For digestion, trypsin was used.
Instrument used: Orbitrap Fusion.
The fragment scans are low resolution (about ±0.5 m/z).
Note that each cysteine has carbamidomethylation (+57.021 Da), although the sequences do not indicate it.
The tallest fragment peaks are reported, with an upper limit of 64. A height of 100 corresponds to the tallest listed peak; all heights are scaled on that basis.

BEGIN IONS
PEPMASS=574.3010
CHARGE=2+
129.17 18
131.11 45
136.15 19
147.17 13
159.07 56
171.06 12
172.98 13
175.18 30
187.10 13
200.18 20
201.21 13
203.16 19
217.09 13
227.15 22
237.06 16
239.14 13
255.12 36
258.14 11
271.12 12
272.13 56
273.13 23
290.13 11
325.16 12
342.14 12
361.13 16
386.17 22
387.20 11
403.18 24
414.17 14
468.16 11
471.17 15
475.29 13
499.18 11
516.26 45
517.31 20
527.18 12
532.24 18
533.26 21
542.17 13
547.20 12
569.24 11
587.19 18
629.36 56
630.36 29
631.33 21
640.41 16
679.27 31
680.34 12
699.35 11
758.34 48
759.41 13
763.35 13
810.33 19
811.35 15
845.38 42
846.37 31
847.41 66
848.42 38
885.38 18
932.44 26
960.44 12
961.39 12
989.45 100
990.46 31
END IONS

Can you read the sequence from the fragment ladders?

The 2+ precursor ion, m/z 574.3010, has neutral mass 1146.587 Da.

Reading the y ions from the C-terminus, with water plus a proton (19.018) as the start:
y1 175.18: +156.16 = R
y2 290.13: +114.95 = D
y3 403.18: +113.05 = L/I
y4 516.26: +113.08 = L/I
y5 629.36: +113.10 = L/I
y6 758.34: +128.98 = E
y7 845.38: +87.04 = S
y8 932.44: +87.06 = S
y9 989.45: +57.01 = G
Spacing between the final y ion and MH+: 158.14 = a gap that could be A + S, or G + T

What the steps support is {158.14}GSSELLLDR; they leave the rest open. Leu and Ile weigh the same, so both are written L.

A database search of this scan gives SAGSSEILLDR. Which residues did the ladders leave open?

The gap of 158.14 is SA, calculated 158.069.
Peptide mass: 1146.588 Da (calculated).

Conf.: 99%
Ion assignments: 131.11: a2; 159.07: b2; 175.18: y1; 272.13: y2-H2O; 290.13: y2; 386.17: y3-NH3; 403.18: y3; 516.26: y4; 517.31: y4 isotope; 629.36: y5; 630.36: y5 isotope; 758.34: y6; 759.41: y6 isotope; 845.38: y7; 932.44: y8; 989.45: y9; 990.46: y9 isotope